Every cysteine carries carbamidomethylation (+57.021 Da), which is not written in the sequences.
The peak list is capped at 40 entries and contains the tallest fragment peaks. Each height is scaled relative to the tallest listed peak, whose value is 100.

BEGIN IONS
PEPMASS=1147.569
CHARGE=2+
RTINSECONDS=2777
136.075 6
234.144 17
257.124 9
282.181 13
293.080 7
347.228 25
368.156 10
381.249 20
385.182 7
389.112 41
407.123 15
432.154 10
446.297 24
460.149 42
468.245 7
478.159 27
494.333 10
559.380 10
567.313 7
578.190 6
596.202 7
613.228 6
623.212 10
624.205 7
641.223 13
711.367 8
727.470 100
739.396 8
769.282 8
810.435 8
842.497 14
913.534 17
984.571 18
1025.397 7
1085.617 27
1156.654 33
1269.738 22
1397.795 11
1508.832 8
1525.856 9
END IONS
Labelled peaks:
y(2): 234.144
y(3): 347.228
y(4): 446.297
y(5): 559.380
y(7): 727.470
y(8): 842.497
y(9): 913.534
y(10): 984.571
y(11): 1085.617
y(12): 1156.654
y(13): 1269.738
y(14): 1397.795
y(15): 1525.856
b(2): 293.080
b(3): 407.123
b(4): 478.159
b(5): 641.223
b(6): 769.282
b(8): 1025.397
y(15)-NH3: 1508.832
b(3)-H2O: 389.112
b(4)-H2O: 460.149
b(5)-H2O: 623.212
a(5): 613.228
internal-QQ: 257.124
internal-PAL: 282.181
internal-PALV: 381.249
internal-QQQ: 385.182
internal-PALVI: 494.333
Y immonium: 136.075
Hits:
1. EM[Dioxidation]NAYQQQLATAADPALVISK: 0.85
2. something else: 0.15
Modifications: dioxidation on M2; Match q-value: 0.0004; Observed mass: 2293.123 Da

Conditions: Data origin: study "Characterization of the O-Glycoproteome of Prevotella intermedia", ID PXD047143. The origin of the sample is Prevotella intermedia ATCC 25611 = DSM 20706. Prevotella intermedia was fractionated into membrane, soluble, detergent-extracted inner membrane and outer membrane vesicle samples to characterise its O-glycoproteome. Some membrane and vesicle samples were partially deglycosylated with trifluoromethanesulfonic acid. Proteins were separated by SDS-PAGE into 12 gel segments, digested and analysed by LC-MS/MS. Recorded for this sample: strain: ATCC 25611. The peptides come from proteins digested with trypsin. Run on Orbitrap Fusion Lumos.